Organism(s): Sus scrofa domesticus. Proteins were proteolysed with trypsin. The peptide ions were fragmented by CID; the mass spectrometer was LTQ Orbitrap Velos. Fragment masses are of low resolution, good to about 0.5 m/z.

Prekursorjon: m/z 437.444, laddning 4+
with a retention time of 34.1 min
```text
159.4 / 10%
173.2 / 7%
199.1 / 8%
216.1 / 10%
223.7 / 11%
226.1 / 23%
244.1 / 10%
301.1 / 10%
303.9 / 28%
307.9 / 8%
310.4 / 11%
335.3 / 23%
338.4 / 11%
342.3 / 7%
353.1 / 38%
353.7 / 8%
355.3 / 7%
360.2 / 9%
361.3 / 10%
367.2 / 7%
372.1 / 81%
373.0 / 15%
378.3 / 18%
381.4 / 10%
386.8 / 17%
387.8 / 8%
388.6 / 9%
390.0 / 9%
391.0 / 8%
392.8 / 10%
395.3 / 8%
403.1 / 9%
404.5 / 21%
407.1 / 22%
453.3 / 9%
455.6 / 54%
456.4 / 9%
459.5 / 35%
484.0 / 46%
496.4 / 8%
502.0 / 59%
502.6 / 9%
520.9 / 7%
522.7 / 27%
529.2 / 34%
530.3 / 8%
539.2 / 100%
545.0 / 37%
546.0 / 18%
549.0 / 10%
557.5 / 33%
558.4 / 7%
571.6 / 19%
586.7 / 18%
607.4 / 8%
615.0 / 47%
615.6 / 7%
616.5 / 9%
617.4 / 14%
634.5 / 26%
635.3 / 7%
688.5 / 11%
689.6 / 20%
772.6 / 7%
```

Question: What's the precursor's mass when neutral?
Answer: 1745.747 Da, where the mass equals 4 times (m/z − 1.00728).

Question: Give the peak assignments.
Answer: 159.4 is imm W; 216.1 is a(2); 226.1 is b(2)-H2O; 244.1 is b(2); 335.3 is y(2); 355.3 is b(3)-NH3; 372.1 is y(8) 3+ or b(3); 386.8 is y(5) 2+; 455.6 is y(6) 2+; 459.5 is y(10) 3+; 484.0 is y(7) 2+; 502.0 is y(11) 3+; 529.2 is y(3); 530.3 is y(3) isotope; 545.0 is y(12) 3+; 557.5 is y(8) 2+; 615.0 is y(9) 2+; 617.4 is b(5)-NH3; 634.5 is b(5); 635.3 is b(5) isotope; 688.5 is y(10) 2+; 772.6 is y(5)

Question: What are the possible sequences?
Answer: NEKFDFGHWGH[+57.0215]C[+57.0215]R [85%] / none of these [15%]